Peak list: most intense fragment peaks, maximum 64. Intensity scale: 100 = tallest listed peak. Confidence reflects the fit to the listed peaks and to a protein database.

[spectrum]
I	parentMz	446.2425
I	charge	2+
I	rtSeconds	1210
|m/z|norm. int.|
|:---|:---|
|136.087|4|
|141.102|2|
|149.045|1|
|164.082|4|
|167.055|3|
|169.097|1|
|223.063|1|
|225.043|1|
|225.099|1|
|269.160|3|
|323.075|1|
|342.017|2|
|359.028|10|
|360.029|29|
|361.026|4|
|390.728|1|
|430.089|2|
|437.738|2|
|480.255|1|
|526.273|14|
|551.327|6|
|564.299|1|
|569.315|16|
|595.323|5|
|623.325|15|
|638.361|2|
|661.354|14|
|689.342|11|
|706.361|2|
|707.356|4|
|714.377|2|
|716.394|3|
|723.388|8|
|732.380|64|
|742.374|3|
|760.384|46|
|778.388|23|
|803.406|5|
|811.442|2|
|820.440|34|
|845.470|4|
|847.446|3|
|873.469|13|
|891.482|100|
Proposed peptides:
1) APSRGGPHL: 99%
Formula: C38H62N14O11; Explained intensity: 48%; Bond coverage: 6 of 8; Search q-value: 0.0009
What each peak is:
891.482,prec
760.384,b8
820.440,y8
623.325,b7
526.273,b6
723.388,y7
742.374,b8-H2O
269.160,y2
706.361,y7-NH3
141.102,a2
480.255,y5
169.097,b2

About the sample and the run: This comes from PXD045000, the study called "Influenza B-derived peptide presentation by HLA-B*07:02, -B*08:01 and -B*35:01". The sample derives from Homo sapiens. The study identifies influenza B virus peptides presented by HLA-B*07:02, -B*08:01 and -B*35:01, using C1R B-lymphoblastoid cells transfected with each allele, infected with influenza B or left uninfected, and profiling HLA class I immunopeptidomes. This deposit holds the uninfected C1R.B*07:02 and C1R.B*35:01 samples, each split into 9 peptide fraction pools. The sample: strain: C1R.B*07:02; material: B-lymphoblastoid cells; genotype: transfected with HLA-B*07:02; treatment: uninfected; extract: HLA class I peptides immunopurified with W6/32 antibody; fraction: pool 8. Undigested sample; no protease applied. The instrument was Q Exactive.